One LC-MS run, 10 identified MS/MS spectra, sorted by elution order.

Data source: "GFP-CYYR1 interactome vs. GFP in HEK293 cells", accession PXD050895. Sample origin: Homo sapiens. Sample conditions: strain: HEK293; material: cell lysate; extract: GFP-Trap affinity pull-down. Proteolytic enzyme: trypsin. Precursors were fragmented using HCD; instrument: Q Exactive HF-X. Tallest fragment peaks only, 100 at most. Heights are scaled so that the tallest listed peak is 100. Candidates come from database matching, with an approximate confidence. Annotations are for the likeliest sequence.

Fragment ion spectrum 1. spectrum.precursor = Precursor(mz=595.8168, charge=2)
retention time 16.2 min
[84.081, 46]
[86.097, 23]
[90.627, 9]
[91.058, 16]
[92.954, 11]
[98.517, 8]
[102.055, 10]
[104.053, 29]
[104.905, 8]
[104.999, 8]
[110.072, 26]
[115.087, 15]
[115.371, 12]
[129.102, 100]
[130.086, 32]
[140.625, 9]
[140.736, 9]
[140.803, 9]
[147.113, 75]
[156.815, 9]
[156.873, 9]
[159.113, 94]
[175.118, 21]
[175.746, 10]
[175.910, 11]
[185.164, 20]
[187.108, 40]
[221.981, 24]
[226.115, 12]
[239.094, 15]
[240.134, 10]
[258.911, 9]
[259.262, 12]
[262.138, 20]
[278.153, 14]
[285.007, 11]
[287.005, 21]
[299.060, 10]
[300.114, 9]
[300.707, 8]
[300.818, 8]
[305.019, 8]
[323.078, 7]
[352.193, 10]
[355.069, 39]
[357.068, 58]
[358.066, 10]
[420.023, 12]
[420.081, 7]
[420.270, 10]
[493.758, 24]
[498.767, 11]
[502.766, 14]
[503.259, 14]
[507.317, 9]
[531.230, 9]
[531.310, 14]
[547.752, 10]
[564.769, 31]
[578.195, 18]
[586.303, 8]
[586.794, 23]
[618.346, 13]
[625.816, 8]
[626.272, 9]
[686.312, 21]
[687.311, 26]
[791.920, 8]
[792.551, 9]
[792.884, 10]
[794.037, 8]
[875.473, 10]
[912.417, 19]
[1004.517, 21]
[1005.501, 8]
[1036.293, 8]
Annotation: {"84.081": "immonium K-NH3", "86.097": "immonium L/I", "102.055": "immonium E", "129.102": "y(1)-H2O", "130.086": "y(1)-NH3", "147.113": "y(1)", "159.113": "a(2)", "187.108": "b(2)", "262.138": "y(2)", "493.758": "y(8)-H2O++", "502.766": "y(8)++", "618.346": "y(5)", "875.473": "y(7)", "1004.517": "y(8)"}
Proposed sequence: SVEEKDLKDK [high]
Molecular formula: C50H87N13O20 | Precursor mass error: +0.0 ppm | Matched intensity: 38%

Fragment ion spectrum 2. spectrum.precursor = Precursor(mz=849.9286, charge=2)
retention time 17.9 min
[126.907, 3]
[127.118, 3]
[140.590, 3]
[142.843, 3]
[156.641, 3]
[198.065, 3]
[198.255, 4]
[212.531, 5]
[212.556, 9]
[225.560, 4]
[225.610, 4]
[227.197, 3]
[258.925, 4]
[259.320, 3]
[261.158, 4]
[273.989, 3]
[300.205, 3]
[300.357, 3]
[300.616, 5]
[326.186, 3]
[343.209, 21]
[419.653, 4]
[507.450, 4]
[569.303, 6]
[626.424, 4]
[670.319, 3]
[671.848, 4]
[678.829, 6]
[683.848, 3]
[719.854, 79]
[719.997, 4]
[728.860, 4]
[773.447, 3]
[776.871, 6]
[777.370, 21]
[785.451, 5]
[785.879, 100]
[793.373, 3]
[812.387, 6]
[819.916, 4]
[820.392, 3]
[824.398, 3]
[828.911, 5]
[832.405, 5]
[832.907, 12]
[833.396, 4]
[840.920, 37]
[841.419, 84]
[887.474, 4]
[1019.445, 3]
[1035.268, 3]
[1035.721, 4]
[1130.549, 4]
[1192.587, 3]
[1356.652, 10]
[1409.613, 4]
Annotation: {"261.158": "y(2)", "326.186": "b(3)-NH3", "343.209": "b(3)", "569.303": "b(5)", "670.319": "y(11)-NH3++", "678.829": "y(11)++", "719.854": "b(12)++", "776.871": "b(13)++", "812.387": "b(7)", "840.920": "precursor-H2O++", "841.419": "precursor-NH3++", "887.474": "y(7)", "1130.549": "y(9)", "1192.587": "b(10)-NH3", "1356.652": "y(11)"}
Proposed sequence: VSRPENEQLRNDNK [fairly high]
Molecular formula: C68H115N25O26 | Precursor mass error: -1.1 ppm | Matched intensity: 50%

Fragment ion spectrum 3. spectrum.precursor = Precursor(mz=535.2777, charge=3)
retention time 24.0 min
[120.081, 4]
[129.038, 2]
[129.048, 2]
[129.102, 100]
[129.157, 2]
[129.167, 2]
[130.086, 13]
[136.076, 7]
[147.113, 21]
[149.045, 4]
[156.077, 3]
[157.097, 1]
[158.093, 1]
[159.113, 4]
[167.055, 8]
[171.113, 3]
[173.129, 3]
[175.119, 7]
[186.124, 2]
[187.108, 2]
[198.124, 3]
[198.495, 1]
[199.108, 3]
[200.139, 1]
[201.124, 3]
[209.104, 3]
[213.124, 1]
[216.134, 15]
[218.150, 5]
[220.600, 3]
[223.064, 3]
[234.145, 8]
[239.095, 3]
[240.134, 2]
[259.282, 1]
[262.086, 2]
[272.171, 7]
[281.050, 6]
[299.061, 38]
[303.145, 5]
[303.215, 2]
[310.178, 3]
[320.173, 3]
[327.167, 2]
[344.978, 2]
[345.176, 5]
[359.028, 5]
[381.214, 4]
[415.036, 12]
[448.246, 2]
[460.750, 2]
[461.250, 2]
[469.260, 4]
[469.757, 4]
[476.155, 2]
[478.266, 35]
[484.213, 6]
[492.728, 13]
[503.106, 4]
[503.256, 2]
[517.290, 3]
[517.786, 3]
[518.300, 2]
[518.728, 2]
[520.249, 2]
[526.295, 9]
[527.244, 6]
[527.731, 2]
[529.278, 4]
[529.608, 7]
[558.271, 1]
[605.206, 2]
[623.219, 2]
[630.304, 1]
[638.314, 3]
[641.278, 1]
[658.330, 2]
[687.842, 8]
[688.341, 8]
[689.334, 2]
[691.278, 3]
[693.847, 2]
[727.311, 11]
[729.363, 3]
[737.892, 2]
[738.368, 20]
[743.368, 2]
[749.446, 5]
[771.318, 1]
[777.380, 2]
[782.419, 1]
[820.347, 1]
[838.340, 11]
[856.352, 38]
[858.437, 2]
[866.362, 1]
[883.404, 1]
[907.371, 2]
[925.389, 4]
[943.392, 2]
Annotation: {"129.102": "y(1)-H2O", "130.086": "y(1)-NH3", "147.113": "y(1)", "200.139": "y(2)-H2O", "201.124": "y(2)-NH3", "213.124": "b(2)-NH3", "218.150": "y(2)", "469.260": "b(8)-H2O++", "469.757": "b(8)-NH3++", "478.266": "b(8)++", "529.278": "precursor-H2O+++", "529.608": "precursor-NH3+++", "638.314": "y(11)++", "658.330": "b(11)++", "687.842": "y(12)++", "688.341": "y(12)++ iso1", "693.847": "b(12)++", "729.363": "b(13)++", "738.368": "y(13)++"}
Proposed sequence: KTVENLRNDMNAAK [high]
Molecular formula: C65H114N22O23S | Precursor mass error: -2.2 ppm | Matched intensity: 40%

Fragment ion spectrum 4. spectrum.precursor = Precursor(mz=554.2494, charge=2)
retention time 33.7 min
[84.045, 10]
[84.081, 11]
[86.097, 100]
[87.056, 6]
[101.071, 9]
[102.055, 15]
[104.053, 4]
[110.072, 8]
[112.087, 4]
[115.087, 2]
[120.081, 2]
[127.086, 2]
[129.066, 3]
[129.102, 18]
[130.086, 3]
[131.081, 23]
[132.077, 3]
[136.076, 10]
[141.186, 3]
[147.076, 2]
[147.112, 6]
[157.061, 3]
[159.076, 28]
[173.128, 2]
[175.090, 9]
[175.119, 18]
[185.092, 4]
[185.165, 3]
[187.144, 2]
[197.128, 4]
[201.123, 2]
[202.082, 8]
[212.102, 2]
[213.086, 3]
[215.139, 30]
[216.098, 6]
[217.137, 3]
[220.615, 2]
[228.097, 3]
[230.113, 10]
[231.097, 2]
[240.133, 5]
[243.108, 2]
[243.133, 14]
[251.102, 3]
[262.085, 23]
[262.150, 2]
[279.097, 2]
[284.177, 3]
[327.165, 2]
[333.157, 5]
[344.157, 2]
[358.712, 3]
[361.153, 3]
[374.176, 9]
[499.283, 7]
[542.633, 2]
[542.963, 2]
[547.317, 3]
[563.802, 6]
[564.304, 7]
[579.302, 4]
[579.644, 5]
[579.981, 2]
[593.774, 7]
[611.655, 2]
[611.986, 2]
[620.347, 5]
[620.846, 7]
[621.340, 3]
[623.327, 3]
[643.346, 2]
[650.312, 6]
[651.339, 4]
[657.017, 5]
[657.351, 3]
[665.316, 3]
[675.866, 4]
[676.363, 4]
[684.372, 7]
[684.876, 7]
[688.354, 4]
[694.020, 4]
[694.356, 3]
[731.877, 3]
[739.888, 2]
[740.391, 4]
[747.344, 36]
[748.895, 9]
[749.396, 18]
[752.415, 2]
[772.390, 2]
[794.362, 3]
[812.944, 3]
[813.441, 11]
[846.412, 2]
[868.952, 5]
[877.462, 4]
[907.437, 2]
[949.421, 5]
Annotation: {"84.045": "immonium E-H2O", "87.056": "immonium N", "102.055": "immonium E", "104.053": "immonium M", "112.087": "immonium R-NH3", "131.081": "a(2)", "159.076": "b(2)", "175.119": "y(1)", "262.085": "b(3)", "333.157": "a(4)", "361.153": "b(4)", "374.176": "y(6)++", "747.344": "y(6)", "846.412": "y(7)", "949.421": "y(8)"}
Proposed sequence: SACVPNMTER [fairly high]
Molecular formula: C43H74N14O16S2 | Precursor mass error: -0.6 ppm | Matched intensity: 27%

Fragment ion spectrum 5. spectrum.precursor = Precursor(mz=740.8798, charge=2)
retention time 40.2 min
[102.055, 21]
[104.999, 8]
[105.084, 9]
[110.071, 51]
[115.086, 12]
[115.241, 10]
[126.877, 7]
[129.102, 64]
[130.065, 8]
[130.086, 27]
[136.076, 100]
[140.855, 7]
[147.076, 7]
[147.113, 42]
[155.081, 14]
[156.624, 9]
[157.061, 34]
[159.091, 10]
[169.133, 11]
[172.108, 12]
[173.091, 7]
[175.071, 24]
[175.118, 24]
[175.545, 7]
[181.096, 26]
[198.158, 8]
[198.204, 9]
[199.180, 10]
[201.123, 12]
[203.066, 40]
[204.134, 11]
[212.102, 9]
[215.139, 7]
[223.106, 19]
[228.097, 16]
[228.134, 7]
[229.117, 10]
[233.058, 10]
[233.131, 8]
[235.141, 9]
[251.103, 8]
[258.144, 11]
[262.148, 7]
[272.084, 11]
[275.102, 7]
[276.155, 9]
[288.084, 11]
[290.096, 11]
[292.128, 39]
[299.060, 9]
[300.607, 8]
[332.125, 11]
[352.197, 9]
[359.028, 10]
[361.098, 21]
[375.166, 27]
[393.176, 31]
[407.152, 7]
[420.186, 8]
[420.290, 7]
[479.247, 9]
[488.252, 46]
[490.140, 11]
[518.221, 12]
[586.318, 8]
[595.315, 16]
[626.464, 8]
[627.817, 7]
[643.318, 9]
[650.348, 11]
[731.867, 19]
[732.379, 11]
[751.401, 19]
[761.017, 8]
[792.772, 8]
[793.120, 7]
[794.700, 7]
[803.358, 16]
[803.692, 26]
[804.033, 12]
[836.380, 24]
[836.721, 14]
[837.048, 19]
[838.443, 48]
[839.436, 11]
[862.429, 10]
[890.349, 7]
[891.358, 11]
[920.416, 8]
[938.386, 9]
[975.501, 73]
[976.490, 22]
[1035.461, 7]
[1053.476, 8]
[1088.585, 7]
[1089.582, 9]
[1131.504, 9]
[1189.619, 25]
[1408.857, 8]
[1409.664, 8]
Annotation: {"110.071": "immonium H", "136.076": "immonium Y", "175.118": "y(1)", "262.148": "y(2)", "275.102": "b(2)-NH3", "292.128": "b(2)", "352.197": "int TIH", "375.166": "b(3)-H2O", "393.176": "b(3)", "479.247": "y(9)-H2O++", "488.252": "y(9)++", "586.318": "y(11)-H2O++", "595.315": "y(11)++", "643.318": "b(5)", "650.348": "y(12)-H2O++", "731.867": "precursor-H2O++", "732.379": "precursor-NH3++", "751.401": "y(7)", "838.443": "y(8)", "975.501": "y(9)", "1088.585": "y(10)", "1089.582": "y(10) iso1", "1189.619": "y(11)"}
Proposed sequence: YQTIHSTGFLASR [high]
Molecular formula: C66H101N19O20 | Precursor mass error: -1.3 ppm | Matched intensity: 38%

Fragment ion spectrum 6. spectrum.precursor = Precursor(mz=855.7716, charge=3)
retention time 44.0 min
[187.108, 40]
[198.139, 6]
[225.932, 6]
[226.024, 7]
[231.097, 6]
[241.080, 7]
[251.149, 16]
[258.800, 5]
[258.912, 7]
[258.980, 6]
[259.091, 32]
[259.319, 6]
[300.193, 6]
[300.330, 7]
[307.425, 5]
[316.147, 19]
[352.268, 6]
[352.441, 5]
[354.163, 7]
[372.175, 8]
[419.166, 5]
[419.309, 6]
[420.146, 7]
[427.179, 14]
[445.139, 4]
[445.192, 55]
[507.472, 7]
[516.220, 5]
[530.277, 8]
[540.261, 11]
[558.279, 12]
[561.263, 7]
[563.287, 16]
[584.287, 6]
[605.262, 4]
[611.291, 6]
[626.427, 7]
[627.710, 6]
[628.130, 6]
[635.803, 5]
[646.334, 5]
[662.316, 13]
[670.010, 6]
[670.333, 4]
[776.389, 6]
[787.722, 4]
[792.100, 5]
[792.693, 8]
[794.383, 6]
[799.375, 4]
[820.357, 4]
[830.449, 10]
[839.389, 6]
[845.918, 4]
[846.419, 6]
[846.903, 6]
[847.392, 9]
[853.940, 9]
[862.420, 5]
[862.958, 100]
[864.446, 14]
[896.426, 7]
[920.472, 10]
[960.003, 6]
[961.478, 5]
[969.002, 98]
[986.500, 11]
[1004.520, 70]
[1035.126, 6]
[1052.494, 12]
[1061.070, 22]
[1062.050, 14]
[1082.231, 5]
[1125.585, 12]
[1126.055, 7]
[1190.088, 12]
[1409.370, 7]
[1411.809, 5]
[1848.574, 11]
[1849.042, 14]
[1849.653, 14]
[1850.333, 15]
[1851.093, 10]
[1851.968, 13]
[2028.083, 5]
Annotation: {"187.108": "b(2)", "231.097": "int EE-CO", "241.080": "int EE-H2O", "259.091": "int EE", "316.147": "b(3)", "354.163": "int EEI-H2O", "372.175": "int EEI", "427.179": "b(4)-H2O", "445.192": "b(4)", "540.261": "b(5)-H2O", "558.279": "b(5)", "830.449": "y(8)", "862.958": "y(16)++", "920.472": "y(17)++", "960.003": "y(18)-H2O++", "969.002": "y(18)++", "1004.520": "y(19)++", "1061.070": "y(20)++", "1125.585": "y(21)++", "1190.088": "y(22)++", "1411.809": "y(13)"}
Proposed sequence: SVEEIAPDPSEAKRPEPPSTSTLK [fairly high]
Molecular formula: C110H181N29O41 | Precursor mass error: -1.6 ppm | Matched intensity: 54%

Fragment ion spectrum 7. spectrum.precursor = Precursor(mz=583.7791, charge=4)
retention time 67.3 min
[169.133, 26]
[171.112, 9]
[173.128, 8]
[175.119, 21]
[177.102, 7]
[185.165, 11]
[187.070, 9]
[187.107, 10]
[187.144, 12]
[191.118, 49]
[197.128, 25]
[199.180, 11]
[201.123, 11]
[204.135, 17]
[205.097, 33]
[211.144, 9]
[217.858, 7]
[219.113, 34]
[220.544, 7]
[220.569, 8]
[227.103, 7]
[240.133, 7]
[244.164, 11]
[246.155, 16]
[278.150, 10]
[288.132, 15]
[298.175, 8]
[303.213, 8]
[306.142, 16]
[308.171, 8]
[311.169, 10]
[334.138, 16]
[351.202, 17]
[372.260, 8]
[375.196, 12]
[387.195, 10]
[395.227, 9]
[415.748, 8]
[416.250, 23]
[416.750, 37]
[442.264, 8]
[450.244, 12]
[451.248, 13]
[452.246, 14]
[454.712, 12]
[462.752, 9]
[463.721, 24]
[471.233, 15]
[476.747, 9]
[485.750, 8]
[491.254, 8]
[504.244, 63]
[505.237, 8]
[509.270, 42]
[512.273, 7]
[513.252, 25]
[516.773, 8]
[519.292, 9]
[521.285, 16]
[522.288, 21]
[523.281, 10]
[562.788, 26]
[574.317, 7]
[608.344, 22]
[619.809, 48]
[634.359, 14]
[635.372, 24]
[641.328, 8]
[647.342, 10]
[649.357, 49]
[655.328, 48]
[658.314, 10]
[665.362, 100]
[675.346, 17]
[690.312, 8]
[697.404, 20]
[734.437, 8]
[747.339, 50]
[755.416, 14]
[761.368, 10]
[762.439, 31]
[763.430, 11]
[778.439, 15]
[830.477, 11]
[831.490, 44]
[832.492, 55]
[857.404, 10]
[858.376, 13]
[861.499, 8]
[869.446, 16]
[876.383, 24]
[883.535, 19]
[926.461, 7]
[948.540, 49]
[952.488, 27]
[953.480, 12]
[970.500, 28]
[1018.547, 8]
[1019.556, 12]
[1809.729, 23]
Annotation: {"175.119": "y(1)", "246.155": "y(2)", "334.138": "int FEG", "375.196": "y(3)", "454.712": "b(8)-H2O++", "463.721": "b(8)++", "504.244": "y(4)", "513.252": "b(9)++", "562.788": "b(10)++", "619.809": "b(11)++", "655.328": "b(12)++", "690.312": "y(5)", "747.339": "y(6)", "858.376": "y(7)-H2O", "876.383": "y(7)"}
Proposed sequence: DTRSDHLTVVNAFEGWEEAR [high]
Molecular formula: C100H150N30O35 | Precursor mass error: -0.3 ppm | Matched intensity: 22%
Probably co-isolated: IGHYILGDTLGVGTFGK (3+, m/z 583.32): b(2) 171.112, y(2) 204.135, b(3) 308.171, y(3) 351.202, y(4) 452.246, b(4) 471.233, y(5) 509.270, y(7) 665.362, b(6) 697.404, y(8) 778.439, b(8) 869.446, b(9) 970.500

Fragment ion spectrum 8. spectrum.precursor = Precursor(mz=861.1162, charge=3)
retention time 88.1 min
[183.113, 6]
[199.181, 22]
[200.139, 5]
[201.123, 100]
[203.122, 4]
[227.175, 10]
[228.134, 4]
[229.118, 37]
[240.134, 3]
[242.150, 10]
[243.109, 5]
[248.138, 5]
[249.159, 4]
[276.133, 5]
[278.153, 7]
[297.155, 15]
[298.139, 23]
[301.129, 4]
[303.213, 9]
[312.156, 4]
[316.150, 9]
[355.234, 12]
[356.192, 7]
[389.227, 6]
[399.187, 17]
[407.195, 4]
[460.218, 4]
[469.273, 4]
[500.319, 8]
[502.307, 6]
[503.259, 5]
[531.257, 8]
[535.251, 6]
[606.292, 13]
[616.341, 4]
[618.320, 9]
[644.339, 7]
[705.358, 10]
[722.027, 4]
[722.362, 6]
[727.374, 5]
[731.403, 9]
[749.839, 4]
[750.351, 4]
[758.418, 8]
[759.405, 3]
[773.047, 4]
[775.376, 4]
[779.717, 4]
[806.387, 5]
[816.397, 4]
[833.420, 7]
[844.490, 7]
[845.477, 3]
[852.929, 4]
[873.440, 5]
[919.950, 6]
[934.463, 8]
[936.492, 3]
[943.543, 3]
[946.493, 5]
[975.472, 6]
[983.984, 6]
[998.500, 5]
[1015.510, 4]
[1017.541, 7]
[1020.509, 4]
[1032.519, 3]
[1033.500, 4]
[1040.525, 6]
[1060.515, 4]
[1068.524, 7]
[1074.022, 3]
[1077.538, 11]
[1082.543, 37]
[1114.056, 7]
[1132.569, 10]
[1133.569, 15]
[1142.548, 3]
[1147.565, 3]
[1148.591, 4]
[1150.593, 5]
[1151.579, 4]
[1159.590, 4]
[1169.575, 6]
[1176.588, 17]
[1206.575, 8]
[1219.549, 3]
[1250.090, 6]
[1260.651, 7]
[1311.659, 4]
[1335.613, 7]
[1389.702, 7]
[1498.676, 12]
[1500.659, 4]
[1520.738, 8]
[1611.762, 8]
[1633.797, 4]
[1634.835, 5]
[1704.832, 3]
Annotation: {"199.181": "a(2)", "227.175": "b(2)", "242.150": "y(4)-NH3++", "355.234": "b(3)", "356.192": "int IQN", "469.273": "int IQNI", "500.319": "y(4)", "502.307": "b(4)", "503.259": "int FIQN", "749.839": "y(13)++", "758.418": "y(7)", "806.387": "y(14)++", "873.440": "y(8)", "919.950": "y(16)++", "975.472": "y(17)-NH3++", "983.984": "y(17)++", "1020.509": "y(9)", "1040.525": "y(18)++", "1060.515": "y(10)-NH3", "1077.538": "y(10)", "1114.056": "y(19)++", "1169.575": "y(20)-NH3++", "1206.575": "y(11)", "1335.613": "y(12)", "1498.676": "y(13)", "1611.762": "y(14)"}
Proposed sequence: LLQFIQNIIYEEGFDGSNPQKK [high]
Molecular formula: C118H181N29O36 | Precursor mass error: +1.7 ppm | Matched intensity: 24%
Probably co-isolated: DLSTPAQYALMEKDALQVAQEMK (3+, m/z 860.76): b(2) 229.118, y(2) 278.153, b(3) 316.150, y(3) 407.195, y(4) 535.251, y(5) 606.292, y(6) 705.358, y(7) 833.420, y(9) 1017.541, y(10) 1132.569, y(12) 1389.702, y(13) 1520.738

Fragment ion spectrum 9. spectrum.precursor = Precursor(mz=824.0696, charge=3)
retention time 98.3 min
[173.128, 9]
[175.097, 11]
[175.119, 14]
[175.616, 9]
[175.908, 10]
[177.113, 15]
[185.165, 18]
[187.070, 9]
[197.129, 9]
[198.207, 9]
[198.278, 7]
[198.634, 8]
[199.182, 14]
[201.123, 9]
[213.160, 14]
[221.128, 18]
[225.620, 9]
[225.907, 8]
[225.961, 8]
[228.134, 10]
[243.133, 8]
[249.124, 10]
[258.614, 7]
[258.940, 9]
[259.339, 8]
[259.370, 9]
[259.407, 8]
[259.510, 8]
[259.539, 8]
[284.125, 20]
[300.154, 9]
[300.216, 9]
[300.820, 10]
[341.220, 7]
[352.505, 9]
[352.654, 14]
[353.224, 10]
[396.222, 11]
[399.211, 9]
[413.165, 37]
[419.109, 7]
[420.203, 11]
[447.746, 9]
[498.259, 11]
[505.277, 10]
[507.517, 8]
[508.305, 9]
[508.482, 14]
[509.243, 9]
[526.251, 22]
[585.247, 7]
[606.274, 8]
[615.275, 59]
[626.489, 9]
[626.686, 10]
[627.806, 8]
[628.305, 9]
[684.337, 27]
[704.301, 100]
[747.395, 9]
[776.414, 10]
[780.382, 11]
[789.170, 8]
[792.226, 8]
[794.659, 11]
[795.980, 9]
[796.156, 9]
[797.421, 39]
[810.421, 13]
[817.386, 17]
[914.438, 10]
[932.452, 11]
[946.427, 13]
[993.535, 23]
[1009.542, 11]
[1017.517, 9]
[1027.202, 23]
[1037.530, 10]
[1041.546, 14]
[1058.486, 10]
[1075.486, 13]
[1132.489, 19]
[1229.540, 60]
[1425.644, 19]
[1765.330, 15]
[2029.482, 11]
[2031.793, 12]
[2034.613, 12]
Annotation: {"175.119": "y(1)", "221.128": "a(2)", "249.124": "b(2)", "284.125": "int PGE", "352.654": "y(6)++", "413.165": "int PGEE", "526.251": "int PGEEL", "606.274": "y(11)-H2O++", "615.275": "y(11)++", "684.337": "int PPDLNF", "704.301": "y(6)", "817.386": "y(7)", "914.438": "b(8)-H2O", "932.452": "b(8)", "946.427": "y(8)", "1132.489": "y(10)", "1229.540": "y(11)", "1425.644": "y(13)"}
Proposed sequence: TFPPDLNFLPVPGEELPEECAR [fairly high]
Molecular formula: C112H168N26O35S | Precursor mass error: -0.7 ppm | Matched intensity: 39%

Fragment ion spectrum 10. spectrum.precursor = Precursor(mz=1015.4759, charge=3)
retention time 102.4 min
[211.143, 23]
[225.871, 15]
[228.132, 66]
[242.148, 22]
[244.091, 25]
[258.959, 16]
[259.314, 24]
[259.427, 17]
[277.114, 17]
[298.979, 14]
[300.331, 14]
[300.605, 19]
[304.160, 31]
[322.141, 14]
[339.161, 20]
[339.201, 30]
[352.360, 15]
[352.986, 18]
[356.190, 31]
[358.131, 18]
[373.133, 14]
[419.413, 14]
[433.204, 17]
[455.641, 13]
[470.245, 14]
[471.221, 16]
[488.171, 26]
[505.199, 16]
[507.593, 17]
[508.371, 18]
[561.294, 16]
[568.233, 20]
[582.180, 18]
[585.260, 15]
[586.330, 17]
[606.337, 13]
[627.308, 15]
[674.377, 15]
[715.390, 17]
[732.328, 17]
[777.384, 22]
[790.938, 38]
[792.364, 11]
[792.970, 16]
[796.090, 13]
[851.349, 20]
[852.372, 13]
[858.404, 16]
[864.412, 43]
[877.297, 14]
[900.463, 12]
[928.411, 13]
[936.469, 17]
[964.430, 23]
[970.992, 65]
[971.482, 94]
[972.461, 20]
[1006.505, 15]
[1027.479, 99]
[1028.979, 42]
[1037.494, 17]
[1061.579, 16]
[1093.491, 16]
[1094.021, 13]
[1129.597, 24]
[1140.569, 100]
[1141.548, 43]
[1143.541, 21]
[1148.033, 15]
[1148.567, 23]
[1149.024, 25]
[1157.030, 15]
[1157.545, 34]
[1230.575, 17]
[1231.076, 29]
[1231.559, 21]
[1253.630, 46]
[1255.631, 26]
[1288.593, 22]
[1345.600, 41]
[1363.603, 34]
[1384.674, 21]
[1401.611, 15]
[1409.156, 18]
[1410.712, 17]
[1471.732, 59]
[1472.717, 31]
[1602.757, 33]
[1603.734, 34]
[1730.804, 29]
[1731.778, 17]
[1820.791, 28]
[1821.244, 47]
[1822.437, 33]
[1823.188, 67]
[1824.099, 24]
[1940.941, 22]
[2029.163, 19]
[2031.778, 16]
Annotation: {"228.132": "b(2)", "304.160": "y(2)", "339.161": "b(3)-NH3", "339.201": "int PIQ", "356.190": "b(3)", "358.131": "int QDN", "373.133": "int QED", "433.204": "y(3)", "471.221": "b(4)", "505.199": "int QDNF", "561.294": "y(4)", "568.233": "b(5)-NH3", "585.260": "b(5)", "674.377": "y(5)", "732.328": "b(6)", "777.384": "y(6)", "864.412": "y(7)", "970.992": "y(16)++", "1027.479": "y(8)", "1140.569": "y(9)", "1148.033": "y(19)-H2O++", "1157.030": "y(19)++", "1230.575": "y(20)++", "1231.076": "y(20)++ iso1", "1253.630": "y(10)", "1384.674": "y(11)", "1409.156": "y(23)++", "1471.732": "y(12)", "1602.757": "y(13)", "1730.804": "y(14)", "1940.941": "y(16)"}
Proposed sequence: NLQDNFQEDPIQMSMIIYSCLKEER [high]
Molecular formula: C130H206N34O44S3 | Precursor mass error: -1.0 ppm | Matched intensity: 39%